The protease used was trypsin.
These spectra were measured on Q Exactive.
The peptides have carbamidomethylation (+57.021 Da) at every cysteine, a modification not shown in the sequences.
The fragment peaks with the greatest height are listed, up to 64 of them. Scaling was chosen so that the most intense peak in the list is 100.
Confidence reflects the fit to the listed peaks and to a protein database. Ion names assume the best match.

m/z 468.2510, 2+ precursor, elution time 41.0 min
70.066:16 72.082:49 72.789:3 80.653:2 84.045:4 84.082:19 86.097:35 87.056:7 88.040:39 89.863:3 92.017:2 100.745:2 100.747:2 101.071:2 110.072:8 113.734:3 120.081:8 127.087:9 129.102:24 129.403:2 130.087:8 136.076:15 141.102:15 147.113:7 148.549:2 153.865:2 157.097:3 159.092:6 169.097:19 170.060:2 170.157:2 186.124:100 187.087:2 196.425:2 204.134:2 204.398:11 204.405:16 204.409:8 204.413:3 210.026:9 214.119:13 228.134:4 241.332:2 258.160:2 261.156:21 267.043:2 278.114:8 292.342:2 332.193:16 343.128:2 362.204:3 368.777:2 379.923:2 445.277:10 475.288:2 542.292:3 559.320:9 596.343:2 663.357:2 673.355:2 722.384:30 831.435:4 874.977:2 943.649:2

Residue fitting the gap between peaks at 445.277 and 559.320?
Here the gap is 114.043, a match for asparagine (N) with its residue mass of 114.043.

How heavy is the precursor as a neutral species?
First m/z − 1.00728, then × 2: 934.487 Da.

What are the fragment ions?
147.11 y1; 204.13 y2; 261.16 y3; 332.19 y4; 445.28 y5; 559.32 y6; 722.38 y7; 214.12 b2; 129.10 y1-H2O; 130.09 y1-NH3; 542.29 y6-NH3; 87.06 a1; 186.12 a2; 228.13 int(NL); 278.11 int(YN); 72.08 Imm-V; 84.08 Imm-K-NH3; 86.10 Imm-L/I; 136.08 Imm-Y

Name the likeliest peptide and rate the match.
NVYNLAGGK
Chance of being right: 99%

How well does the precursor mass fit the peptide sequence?
Using the theoretical m/z of 468.2509, one obtains an error of +0.2 ppm.